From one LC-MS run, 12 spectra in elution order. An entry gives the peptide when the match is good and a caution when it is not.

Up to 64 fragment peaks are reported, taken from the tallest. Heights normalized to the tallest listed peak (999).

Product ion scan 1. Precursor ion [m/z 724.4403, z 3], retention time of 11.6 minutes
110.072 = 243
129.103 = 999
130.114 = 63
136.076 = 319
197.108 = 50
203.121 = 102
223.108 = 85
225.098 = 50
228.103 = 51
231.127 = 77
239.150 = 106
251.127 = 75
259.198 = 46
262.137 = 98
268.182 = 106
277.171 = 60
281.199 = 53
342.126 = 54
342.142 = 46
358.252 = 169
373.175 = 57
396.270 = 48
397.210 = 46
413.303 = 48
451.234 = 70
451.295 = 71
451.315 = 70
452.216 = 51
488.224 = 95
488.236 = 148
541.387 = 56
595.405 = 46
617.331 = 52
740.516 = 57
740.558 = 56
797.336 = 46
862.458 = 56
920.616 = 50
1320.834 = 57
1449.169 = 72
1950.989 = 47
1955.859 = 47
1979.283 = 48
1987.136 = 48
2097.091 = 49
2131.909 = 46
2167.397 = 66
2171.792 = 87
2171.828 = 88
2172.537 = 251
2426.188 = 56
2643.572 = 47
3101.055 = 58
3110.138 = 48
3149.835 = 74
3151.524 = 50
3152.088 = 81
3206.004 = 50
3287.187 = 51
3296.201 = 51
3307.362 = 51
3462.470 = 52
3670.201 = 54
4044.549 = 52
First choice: unknown

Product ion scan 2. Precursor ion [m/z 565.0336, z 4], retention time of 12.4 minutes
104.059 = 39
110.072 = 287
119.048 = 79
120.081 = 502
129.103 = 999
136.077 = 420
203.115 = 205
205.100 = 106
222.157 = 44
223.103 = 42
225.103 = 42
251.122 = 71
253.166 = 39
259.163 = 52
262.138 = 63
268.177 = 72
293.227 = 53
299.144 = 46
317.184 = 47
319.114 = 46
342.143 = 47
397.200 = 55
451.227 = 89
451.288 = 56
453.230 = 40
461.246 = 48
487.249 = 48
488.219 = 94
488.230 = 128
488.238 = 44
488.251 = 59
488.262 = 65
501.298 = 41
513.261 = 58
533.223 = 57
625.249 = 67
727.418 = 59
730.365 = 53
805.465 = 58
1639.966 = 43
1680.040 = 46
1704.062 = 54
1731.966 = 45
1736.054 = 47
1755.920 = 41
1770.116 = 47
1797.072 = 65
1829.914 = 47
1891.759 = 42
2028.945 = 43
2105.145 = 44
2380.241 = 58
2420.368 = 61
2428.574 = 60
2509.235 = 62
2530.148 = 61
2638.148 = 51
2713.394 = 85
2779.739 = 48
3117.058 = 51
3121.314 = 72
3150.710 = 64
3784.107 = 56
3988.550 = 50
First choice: not identified

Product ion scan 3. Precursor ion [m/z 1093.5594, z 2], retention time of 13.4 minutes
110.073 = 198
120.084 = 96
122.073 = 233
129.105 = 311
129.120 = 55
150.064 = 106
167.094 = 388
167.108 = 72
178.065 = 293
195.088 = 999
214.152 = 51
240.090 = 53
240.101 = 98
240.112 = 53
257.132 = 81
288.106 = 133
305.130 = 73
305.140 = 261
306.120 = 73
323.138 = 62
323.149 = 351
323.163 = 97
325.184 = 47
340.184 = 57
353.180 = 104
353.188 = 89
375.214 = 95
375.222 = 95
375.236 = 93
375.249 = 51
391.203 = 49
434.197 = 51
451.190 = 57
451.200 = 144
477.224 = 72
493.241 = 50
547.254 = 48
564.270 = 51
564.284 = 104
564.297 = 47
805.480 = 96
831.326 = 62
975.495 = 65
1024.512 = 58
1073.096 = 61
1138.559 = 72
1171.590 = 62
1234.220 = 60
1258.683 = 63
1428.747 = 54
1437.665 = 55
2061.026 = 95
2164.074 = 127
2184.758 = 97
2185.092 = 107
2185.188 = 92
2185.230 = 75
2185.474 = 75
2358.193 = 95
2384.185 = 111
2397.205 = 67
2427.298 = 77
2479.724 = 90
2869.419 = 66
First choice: unassigned

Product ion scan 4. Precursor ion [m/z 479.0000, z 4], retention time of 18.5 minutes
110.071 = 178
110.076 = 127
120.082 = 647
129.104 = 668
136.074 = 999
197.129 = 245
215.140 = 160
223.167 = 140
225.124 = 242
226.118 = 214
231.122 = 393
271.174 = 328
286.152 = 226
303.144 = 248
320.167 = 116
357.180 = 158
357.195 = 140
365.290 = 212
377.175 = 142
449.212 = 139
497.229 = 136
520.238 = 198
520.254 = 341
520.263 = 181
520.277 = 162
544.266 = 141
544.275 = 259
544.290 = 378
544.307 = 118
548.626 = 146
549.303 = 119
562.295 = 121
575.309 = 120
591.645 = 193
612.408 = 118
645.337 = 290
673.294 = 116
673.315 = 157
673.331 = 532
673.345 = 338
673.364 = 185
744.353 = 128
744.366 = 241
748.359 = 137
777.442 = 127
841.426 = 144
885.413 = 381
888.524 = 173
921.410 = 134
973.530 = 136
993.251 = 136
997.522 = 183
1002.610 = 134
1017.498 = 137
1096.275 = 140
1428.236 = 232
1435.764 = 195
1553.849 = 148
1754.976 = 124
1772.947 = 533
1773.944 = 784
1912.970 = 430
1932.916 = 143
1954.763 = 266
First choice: no peptide assigned

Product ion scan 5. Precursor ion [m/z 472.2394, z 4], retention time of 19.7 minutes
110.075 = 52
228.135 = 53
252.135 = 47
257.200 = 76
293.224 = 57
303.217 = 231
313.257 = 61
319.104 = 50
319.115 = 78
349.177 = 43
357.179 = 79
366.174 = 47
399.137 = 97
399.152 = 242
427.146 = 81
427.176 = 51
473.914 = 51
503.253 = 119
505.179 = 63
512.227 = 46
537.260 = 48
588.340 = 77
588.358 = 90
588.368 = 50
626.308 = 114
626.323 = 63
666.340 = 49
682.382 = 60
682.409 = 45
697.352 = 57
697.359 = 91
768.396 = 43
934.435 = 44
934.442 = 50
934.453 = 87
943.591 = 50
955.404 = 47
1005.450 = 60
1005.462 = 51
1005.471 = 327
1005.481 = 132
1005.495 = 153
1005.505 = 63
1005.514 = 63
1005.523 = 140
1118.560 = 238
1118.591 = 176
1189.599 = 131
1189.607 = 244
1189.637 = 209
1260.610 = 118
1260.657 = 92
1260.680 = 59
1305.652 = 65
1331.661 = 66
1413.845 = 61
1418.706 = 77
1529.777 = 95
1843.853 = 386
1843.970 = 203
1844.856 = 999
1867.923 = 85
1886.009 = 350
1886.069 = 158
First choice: unidentified

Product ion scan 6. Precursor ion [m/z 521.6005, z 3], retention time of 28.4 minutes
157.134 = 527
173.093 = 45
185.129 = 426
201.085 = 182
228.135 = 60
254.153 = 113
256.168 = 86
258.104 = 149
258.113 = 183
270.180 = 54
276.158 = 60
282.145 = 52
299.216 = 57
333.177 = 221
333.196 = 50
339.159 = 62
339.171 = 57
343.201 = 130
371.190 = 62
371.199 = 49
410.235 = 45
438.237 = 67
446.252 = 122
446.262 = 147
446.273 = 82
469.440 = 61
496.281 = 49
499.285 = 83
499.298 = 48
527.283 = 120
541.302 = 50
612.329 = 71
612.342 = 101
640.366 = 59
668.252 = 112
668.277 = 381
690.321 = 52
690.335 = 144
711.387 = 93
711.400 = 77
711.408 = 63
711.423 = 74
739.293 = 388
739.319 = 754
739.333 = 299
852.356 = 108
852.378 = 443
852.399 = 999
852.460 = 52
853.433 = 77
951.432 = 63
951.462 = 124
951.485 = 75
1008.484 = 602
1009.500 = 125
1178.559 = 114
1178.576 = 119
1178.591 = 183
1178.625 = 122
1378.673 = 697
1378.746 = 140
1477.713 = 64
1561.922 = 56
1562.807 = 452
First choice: not identified

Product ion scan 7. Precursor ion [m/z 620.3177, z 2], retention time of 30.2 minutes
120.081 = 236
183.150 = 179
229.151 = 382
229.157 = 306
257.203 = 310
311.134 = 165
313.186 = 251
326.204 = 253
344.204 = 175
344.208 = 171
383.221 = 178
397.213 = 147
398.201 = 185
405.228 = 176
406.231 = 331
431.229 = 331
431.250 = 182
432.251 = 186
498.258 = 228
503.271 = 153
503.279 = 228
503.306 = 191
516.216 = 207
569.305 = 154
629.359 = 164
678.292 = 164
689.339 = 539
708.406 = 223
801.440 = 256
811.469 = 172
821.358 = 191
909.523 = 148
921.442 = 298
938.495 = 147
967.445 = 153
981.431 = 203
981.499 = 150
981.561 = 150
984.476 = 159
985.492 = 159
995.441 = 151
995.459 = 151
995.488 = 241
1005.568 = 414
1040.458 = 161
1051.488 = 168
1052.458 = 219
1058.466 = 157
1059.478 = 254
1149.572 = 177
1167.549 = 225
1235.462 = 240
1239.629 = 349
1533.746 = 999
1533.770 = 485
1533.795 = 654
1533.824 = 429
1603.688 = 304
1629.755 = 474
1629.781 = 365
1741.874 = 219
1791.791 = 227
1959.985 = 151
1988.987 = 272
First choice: none found

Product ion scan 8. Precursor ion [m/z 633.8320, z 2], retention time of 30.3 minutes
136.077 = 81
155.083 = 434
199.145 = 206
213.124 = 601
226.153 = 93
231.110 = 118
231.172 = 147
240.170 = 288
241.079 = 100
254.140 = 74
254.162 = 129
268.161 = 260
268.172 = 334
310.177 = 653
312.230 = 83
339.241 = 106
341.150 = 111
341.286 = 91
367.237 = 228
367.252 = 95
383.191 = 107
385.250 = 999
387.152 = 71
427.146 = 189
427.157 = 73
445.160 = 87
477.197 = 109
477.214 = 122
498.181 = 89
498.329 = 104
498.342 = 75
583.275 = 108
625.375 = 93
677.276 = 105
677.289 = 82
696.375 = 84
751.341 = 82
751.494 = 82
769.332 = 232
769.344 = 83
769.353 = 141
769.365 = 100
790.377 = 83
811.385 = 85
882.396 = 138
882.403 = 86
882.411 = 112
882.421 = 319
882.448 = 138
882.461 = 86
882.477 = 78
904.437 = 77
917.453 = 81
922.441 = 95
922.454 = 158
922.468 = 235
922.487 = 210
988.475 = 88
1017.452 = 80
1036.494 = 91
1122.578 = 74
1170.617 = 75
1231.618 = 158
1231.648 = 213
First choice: EEADAPGVIPGIV
Estimated confidence: high
Other contenders: none
Elemental formula: C56H91N13O20; Monoisotopic mass: 1265.6503 Da; Precursor error: -0.7 ppm; Protein's organism: Homo sapiens
Peak labels: y4 (385.25), b9 (882.42), b8 (769.33), y4-H2O (367.24), b4-H2O (427.15), y2 (231.17), y5 (498.33), b2-H2O (241.08), b11 (1036.49), b5-H2O (498.18), b4 (445.16), int. EADA (387.15)

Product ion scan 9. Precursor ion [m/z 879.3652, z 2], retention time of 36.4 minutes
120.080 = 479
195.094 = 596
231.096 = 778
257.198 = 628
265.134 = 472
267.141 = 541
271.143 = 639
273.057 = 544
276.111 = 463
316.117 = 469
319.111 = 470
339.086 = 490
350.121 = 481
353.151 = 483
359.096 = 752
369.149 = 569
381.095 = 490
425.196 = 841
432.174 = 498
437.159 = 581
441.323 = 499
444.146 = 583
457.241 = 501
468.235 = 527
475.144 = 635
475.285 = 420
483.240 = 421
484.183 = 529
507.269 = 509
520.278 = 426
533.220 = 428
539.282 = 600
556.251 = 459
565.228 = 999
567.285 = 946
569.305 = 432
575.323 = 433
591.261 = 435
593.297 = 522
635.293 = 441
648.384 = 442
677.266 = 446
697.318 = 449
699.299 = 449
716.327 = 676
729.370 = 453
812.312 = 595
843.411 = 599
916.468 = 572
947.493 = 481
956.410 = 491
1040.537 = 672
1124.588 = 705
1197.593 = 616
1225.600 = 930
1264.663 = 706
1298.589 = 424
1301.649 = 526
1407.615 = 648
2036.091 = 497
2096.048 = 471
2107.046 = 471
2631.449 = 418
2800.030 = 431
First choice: no reliable match

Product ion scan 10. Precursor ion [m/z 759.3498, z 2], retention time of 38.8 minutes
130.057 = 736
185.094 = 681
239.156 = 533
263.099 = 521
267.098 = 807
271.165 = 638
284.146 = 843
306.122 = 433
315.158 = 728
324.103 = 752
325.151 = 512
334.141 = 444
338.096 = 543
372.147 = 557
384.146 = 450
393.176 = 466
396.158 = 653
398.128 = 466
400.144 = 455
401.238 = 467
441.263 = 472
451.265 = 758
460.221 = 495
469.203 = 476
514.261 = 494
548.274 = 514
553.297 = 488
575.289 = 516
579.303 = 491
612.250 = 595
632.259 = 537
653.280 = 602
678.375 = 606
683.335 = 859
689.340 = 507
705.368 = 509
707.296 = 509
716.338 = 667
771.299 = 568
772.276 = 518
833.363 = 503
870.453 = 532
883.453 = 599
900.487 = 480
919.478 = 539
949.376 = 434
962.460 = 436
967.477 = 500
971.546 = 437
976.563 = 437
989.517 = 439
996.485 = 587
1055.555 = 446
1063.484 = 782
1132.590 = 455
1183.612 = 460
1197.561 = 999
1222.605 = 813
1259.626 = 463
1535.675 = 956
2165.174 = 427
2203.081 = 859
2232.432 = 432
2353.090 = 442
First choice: unknown

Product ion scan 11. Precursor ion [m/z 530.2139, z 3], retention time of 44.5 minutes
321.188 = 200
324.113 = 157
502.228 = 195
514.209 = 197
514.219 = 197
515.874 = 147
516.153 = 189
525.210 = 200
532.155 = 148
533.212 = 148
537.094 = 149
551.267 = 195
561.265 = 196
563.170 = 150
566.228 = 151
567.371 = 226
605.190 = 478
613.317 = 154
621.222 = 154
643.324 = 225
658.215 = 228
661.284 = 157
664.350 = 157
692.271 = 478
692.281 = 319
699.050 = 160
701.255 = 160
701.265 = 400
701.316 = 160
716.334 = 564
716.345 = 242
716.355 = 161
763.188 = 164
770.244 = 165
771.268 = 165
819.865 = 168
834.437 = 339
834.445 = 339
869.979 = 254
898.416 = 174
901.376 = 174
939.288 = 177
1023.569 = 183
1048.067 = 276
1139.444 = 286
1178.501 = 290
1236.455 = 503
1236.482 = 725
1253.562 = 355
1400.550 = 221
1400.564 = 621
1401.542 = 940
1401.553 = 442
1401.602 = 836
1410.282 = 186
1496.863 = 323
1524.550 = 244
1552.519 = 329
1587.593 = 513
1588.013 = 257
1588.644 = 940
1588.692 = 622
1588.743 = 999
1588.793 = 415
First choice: no reliable match

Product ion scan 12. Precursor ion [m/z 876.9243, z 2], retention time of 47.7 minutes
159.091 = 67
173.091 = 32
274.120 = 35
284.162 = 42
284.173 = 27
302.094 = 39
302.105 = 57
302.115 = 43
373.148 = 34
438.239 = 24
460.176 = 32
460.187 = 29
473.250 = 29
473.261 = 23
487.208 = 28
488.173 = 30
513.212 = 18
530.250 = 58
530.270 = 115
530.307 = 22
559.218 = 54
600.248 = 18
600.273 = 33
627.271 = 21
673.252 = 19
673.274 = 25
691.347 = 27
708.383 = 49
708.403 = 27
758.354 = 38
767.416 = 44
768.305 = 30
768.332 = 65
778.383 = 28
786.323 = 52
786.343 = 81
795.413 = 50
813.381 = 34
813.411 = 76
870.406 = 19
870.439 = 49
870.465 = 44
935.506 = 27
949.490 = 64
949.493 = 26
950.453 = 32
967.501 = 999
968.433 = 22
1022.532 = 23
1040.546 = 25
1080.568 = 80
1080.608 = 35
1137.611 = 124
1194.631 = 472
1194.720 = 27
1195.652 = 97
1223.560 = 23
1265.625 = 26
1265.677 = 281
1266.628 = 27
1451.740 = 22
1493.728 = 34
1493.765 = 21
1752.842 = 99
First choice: none found

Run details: Taxonomy: Homo sapiens. The spectra come from peptides that were not subjected to protease digestion. Acquisition instrument: TripleTOF 5600.